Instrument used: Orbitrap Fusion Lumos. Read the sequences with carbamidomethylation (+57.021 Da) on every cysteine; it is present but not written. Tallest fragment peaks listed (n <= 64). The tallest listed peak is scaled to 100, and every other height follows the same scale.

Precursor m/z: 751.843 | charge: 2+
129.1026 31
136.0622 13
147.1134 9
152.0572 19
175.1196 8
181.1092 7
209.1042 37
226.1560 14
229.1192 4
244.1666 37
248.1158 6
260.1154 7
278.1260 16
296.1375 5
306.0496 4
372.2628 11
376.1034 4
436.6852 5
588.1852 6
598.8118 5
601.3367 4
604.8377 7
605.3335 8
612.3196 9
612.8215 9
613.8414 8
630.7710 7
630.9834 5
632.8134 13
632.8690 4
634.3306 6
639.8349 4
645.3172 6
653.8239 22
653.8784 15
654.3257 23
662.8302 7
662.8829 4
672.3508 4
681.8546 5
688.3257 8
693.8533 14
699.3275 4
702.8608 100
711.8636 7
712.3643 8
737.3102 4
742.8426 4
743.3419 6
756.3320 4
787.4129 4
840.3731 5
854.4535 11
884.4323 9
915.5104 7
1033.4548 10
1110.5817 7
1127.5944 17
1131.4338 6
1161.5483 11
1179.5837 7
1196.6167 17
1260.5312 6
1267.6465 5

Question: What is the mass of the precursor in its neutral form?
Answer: That works out to 1501.671 Da: (m/z − 1.00728) × 2.

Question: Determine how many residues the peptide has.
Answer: Peptide length = 12 residues.

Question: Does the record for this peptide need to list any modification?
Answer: Reportable modification: yes; phosphorylation on S3.

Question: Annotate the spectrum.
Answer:
ion	m/z
y1-H2O	129.1026
y1	147.1134
a2	181.1092
b2	209.1042
y2-H2O	226.1560
y2	244.1666
b3-H3PO4	278.1260
y3	372.2628
b3	376.1034
b5	588.1852
y10-H3PO4++	598.8118
y5	601.3367
y11-H3PO4++	634.3306
parent-H3PO4++	702.8608
parent-H2O++	742.8426
parent-NH3++	743.3419
internal PDKWND	756.3320
y6	787.4129
y7	915.5104
b9-H3PO4	1033.4548
y9	1127.5944
b9	1131.4338
b10-H3PO4	1161.5483
y10-H3PO4	1196.6167
y11-H3PO4	1267.6465

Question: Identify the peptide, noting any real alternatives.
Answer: HAS(ph)PDKWNDKPK (prob. 99%)

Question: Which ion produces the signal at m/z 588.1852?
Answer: m/z 588.1852 is identified as b5, representing the first 5 residues (HASPD), charge 1+.

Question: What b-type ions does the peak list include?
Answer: b2, b3, b5 and b9.

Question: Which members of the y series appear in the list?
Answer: y1, y2, y3, y5, y6, y7 and y9.

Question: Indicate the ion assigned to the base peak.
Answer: m/z 702.8608 is identified as parent-H3PO4++, representing the whole peptide after loss of phosphoric acid.